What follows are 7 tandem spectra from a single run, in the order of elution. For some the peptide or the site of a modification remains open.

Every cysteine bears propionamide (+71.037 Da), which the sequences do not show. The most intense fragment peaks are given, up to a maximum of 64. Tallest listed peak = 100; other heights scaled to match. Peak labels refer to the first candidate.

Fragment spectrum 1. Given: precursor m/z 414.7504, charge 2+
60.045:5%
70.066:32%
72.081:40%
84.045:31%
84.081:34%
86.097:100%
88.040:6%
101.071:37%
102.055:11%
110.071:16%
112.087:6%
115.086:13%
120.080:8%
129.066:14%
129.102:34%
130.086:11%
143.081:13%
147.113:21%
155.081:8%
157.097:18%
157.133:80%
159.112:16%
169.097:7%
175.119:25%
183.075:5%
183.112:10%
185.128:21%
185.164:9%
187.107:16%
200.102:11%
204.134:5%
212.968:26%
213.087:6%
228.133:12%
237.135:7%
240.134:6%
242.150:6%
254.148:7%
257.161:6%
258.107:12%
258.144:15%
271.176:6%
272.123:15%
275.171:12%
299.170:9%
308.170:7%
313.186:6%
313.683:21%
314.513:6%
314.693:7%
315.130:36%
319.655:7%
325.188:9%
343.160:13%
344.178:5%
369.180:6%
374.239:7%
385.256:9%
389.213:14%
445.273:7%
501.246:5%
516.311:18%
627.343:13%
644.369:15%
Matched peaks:
147.113 y1 +K
275.171 y2 +Q
374.239 y3 +V
445.273 y4 +A
516.311 y5 +A
644.369 y6 +Q
185.128 b2 +AL
313.186 b3 +Q
129.102 y1-H2O
130.086 y1-NH3
257.161 y2-H2O
258.144 y2-NH3
627.343 y6-NH3
157.133 a2
242.150 internal AAV
299.170 internal AVQ
72.081 imm V
84.045 imm Q-NH3
84.081 imm K-NH3
86.097 imm L/I
101.071 imm Q
Possible peptides: {"ALQAAVQK": "95%"}
Elemental formula: C36H65N11O11; Precursor mass error: -0.3 ppm; Share of listed intensity explained: 51%; Precursor neutral mass: 827.486 Da

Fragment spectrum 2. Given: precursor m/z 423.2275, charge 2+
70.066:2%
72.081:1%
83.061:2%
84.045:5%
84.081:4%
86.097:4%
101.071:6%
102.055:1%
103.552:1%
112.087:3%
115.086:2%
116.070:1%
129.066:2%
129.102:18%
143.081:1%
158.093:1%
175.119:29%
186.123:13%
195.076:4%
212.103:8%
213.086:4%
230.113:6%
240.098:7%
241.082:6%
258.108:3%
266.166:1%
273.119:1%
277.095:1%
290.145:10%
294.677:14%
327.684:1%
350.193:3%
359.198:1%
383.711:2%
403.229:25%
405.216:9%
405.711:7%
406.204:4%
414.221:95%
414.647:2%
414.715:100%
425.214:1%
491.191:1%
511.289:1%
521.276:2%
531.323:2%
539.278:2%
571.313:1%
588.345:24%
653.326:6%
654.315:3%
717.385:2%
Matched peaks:
175.119 y1 +R
588.345 y5
294.677 y5^2
717.385 y6 +E
359.198 y6^2
258.108 b2 +QE
158.093 y1-NH3
571.313 y5-NH3
350.193 y6-H2O^2
240.098 b2-H2O
241.082 b2-NH3
653.326 b6-H2O
101.071 a1
230.113 a2
414.221 prec-H2O^2
414.715 prec-NH3^2
84.045 imm E-H2O
84.081 imm K-NH3
86.097 imm L/I
102.055 imm E
112.087 imm R-NH3
Possible peptides: {"QEKDLGR": "20%", "QEGVGLSR": "10%"}
The fragments do not clearly separate these candidates.
Precursor neutral mass: 844.440 Da

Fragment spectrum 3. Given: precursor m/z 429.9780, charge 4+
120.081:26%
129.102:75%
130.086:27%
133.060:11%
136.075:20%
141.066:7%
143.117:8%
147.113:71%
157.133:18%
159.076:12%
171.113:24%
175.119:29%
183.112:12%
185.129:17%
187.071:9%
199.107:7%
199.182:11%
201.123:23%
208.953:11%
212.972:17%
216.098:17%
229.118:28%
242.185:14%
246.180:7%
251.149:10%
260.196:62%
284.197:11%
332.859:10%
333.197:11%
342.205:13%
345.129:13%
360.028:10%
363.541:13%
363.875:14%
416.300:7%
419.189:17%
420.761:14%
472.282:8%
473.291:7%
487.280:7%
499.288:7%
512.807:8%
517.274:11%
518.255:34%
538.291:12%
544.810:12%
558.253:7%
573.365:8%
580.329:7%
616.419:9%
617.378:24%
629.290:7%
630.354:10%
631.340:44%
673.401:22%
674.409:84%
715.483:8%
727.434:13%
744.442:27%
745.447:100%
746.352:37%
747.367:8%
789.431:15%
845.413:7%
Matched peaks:
175.119 y1 +R
416.300 y3 +LK
616.419 y5 +SL
715.483 y6 +V
544.810 y9^2 +PEM[+15.9949]
363.541 y9^3
580.329 y10^2 +A
558.253 b5
629.290 b6 +A
487.280 y8-H2O^2
512.807 y9-CH4SO^2
419.189 b8-H2O^2
216.098 a2
363.875 y9^3 13C
Possible peptides: {"DQDKAAPEM[+15.9949]VSLLKR": "55%"}
Precursor neutral mass: 1715.883 Da

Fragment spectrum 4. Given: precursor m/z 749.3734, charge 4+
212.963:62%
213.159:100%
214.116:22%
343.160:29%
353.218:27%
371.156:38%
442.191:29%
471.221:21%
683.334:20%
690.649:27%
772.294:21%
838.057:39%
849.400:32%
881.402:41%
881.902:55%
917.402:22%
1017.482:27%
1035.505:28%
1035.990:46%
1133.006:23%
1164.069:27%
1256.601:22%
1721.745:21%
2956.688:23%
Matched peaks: -
Possible peptides: unidentified
Precursor neutral mass: 2993.464 Da

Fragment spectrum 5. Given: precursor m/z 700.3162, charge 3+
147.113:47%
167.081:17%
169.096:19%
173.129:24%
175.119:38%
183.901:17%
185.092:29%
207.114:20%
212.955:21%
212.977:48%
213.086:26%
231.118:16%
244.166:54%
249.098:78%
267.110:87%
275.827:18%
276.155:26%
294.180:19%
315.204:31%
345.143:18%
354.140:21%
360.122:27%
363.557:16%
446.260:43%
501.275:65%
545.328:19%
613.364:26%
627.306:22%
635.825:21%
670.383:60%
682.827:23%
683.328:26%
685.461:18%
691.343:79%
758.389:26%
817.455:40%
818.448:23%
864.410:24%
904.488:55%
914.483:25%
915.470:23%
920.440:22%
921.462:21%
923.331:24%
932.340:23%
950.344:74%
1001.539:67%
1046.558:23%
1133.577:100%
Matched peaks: -
Possible peptides: no reliable match
Precursor neutral mass: 2097.927 Da

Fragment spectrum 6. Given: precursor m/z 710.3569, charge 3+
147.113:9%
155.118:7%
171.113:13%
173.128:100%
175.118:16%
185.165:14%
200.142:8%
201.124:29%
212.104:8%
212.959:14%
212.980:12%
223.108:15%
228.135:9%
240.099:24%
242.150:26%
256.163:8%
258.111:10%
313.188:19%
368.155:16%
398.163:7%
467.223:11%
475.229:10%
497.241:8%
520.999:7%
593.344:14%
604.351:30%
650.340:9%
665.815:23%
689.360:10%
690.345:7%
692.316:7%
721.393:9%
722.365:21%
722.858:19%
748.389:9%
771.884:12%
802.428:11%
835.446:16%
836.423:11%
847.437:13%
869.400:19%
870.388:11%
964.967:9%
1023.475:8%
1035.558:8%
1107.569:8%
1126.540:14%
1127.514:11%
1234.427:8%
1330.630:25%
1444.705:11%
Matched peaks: -
Possible peptides: none found
Precursor neutral mass: 2128.049 Da
A peptide near this m/z would explain some peaks: AAVAIPNRPPDAVLTDTTSLNQAALYR, 4+, precursor 710.38. Ions: y1 175.118, b3 242.150, b4 313.188, y5 593.344, y7 835.446, y9 1035.558

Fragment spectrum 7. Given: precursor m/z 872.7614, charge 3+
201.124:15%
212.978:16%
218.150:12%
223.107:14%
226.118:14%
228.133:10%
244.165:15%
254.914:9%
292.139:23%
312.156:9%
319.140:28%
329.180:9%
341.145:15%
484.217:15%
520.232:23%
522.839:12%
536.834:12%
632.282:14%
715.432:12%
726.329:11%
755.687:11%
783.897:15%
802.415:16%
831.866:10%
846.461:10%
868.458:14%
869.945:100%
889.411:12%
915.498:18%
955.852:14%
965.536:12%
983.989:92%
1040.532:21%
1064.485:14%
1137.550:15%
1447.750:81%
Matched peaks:
1447.750 y13
869.945 y16^2 +PGH
983.989 y18^2 +PM
1040.532 y19^2 +I
319.140 b3 +GFN
783.897 y14-H2O^2
632.282 b6-H2O
201.124 internal SI
292.139 internal PGH
520.232 internal PMPGH
Possible peptides: {"GFNMSIPMPGHPVNFSSVTLEQAR": "60%"}
Precursor neutral mass: 2615.262 Da

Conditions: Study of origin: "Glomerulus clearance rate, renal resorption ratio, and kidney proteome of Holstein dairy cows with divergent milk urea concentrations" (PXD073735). Biological source: Bos taurus. The sample: strain: German Holstein; material: kidney cortex and medulla; medium: total mixed ration, 15% crude protein. The peptides come from proteins digested with trypsin. Spectra from Q Exactive HF.